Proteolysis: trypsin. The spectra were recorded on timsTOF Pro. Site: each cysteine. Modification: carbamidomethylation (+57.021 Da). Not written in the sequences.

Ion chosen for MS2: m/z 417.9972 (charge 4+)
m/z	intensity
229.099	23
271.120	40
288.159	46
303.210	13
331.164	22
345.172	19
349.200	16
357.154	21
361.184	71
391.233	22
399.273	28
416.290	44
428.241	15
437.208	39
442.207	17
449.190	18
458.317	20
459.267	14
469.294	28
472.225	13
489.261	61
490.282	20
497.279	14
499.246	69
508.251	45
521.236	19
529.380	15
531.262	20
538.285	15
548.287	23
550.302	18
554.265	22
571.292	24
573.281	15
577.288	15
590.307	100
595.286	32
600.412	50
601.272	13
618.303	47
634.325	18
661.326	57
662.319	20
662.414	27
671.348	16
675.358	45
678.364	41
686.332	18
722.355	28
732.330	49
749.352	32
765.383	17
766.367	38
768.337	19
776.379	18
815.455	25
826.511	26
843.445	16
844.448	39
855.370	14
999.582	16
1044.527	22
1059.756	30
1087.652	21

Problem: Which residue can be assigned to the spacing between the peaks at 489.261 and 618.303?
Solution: The observed gap, 129.042, agrees with the residue mass of glutamate (E), 129.043.

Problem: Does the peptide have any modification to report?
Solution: No, none.

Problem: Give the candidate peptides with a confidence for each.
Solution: FRGQEPKPEALLKR (0.99)

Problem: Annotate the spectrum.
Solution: 489.261 [b4], 600.412 [y5], 618.303 [b5], 675.358 [b12-NH3++], 416.290 [y3], 469.294 [y8-NH3++], 399.273 [y3-NH3], 826.511 [y7], 843.445 [b7], 529.380 [y4], 601.272 [b5-NH3], 303.210 [y2], 472.225 [b4-NH3]

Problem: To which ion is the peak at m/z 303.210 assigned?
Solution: m/z 303.210 represents y2, namely the last 2 residues (KR), charge 1+.

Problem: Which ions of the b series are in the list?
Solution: b4, b5 and b7.